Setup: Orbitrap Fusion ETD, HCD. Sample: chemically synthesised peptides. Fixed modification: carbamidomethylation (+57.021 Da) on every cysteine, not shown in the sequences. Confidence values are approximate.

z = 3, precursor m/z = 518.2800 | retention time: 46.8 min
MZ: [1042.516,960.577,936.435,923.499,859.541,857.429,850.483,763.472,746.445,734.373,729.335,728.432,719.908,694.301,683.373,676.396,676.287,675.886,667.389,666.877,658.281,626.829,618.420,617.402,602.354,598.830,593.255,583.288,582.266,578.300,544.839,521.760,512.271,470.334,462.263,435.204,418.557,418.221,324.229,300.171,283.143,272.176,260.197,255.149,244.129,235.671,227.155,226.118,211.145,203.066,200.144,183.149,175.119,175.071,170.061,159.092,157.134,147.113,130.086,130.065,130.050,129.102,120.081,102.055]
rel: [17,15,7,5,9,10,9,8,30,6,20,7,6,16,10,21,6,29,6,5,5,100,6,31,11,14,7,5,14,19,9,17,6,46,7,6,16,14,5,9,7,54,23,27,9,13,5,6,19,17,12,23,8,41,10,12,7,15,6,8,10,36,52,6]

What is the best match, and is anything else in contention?
DSFDKTIEFPILK [secure, 99%]

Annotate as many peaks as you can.
imm(E) (102.055), imm(F) (120.081), y1-H2O+ (129.102), y1-NH3+ (130.086), y1+ (147.113), a2+ (175.071), int. PI-CO (183.149), b2+ (203.066), int. PI (211.145), y4-NH3++ (227.155), y4++ (235.671), int. DK (244.129), y2+ (260.197), int. PIL (324.229), y4+ (470.334), y9++ (544.839), b10-NH3++ (582.266), b5+ (593.255), y10++ (602.354), y5+ (617.402), y11-H2O++ (666.877), y11-H2O++ 13C (667.389), y11++ (675.886), b6-H2O+ (676.287), y11++ 13C (676.396), b6+ (694.301), y6-H2O+ (728.432), y6+ (746.445), b8+ (936.435), y8+ (960.577)